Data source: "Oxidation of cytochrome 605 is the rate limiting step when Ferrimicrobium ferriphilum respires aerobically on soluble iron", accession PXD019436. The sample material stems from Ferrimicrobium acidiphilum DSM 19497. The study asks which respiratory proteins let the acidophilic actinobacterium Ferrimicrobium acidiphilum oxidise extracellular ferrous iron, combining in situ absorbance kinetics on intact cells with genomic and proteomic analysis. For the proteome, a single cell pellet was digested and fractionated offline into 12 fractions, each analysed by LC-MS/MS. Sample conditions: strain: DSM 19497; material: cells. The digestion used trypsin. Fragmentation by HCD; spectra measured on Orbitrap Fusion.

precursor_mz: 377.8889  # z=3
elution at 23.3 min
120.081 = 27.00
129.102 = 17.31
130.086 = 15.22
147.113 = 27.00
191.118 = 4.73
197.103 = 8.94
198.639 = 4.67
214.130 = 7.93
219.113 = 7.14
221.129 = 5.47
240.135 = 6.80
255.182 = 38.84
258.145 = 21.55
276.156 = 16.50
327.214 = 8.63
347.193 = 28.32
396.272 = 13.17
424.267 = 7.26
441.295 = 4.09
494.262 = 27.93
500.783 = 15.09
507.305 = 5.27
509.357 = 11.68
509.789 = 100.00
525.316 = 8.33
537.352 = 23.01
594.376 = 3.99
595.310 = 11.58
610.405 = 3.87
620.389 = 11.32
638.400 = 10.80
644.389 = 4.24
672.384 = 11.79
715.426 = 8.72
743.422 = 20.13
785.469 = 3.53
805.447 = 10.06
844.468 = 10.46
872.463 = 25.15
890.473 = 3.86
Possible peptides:
* LGRPLTFAEK	99%
Formula: C52H86N14O14; Monoisotopic mass: 1130.6448 Da; Intensity explained: 72%; Cleavages seen: 8 of 9; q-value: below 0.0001; Protein match: aconitate hydratase (acoA3, A0A0D8FRU2); Observed mass: 1130.645 Da
What each peak is:
120.081 = 27.00 immonium F
129.102 = 17.31 y1-H2O
130.086 = 15.22 y1-NH3
147.113 = 27.00 y1
191.118 = 4.73 internal FA-CO
197.103 = 8.94 unassigned
198.639 = 4.67 unassigned
214.130 = 7.93 internal GR
219.113 = 7.14 internal FA
221.129 = 5.47 unassigned
240.135 = 6.80 unassigned
255.182 = 38.84 unassigned
258.145 = 21.55 y2-H2O
276.156 = 16.50 y2
327.214 = 8.63 b3
347.193 = 28.32 y3
396.272 = 13.17 a4
424.267 = 7.26 b4
441.295 = 4.09 unassigned
494.262 = 27.93 y4
500.783 = 15.09 y9-H2O++
507.305 = 5.27 unassigned
509.357 = 11.68 a5
509.789 = 100.00 y9++
525.316 = 8.33 unassigned
537.352 = 23.01 b5
594.376 = 3.99 unassigned
595.310 = 11.58 y5
610.405 = 3.87 a6
620.389 = 11.32 b6-H2O
638.400 = 10.80 b6
644.389 = 4.24 unassigned
672.384 = 11.79 unassigned
715.426 = 8.72 unassigned
743.422 = 20.13 unassigned
785.469 = 3.53 b7
805.447 = 10.06 y7
844.468 = 10.46 unassigned
872.463 = 25.15 unassigned
890.473 = 3.86 unassigned